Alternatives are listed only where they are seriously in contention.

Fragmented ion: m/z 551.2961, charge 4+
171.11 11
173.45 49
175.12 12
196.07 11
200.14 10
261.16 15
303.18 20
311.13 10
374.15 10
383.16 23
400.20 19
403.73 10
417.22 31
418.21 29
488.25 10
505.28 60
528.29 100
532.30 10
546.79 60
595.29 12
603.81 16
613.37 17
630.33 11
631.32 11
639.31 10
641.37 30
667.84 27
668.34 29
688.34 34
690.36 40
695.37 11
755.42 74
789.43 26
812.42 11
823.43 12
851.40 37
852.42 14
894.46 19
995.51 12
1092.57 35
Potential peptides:
#1 RLSGNLNIGANPTAQYKQEK	near certain, 99%
Modifications: none; Formula: C94H156N30O31; Monoisotopic mass: 2201.1553 Da; Precursor mass error: +0.0 ppm; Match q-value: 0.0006; Measured neutral mass: 2201.155 Da; Residues whose order the peaks leave open: R1-N5, G9-A10, K17-K20
Interpreted peaks:
171.11 11 int(IG)
173.45 49 n/a
175.12 12 n/a
196.07 11 n/a
200.14 10 n/a
261.16 15 n/a
303.18 20 n/a
311.13 10 n/a
374.15 10 n/a
383.16 23 n/a
400.20 19 n/a
403.73 10 n/a
417.22 31 n/a
418.21 29 n/a
488.25 10 n/a
505.28 60 n/a
528.29 100 b5
532.30 10 y4
546.79 60 y9²⁺
595.29 12 y10-NH3²⁺
603.81 16 y10²⁺
613.37 17 n/a
630.33 11 y11-H2O²⁺
631.32 11 n/a
639.31 10 n/a
641.37 30 b6
667.84 27 y12²⁺
668.34 29 y12²⁺ M+1
688.34 34 n/a
690.36 40 n/a
695.37 11 y5
755.42 74 b7
789.43 26 n/a
812.42 11 n/a
823.43 12 y6
851.40 37 n/a
852.42 14 n/a
894.46 19 y7
995.51 12 y8
1092.57 35 y9

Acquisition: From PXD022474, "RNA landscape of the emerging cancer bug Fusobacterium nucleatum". The sample material stems from Fusobacterium nucleatum subsp. nucleatum ATCC 23726. Enzyme used for proteolysis: trypsin. The spectra come from Orbitrap Fusion, and fragmentation was by HCD.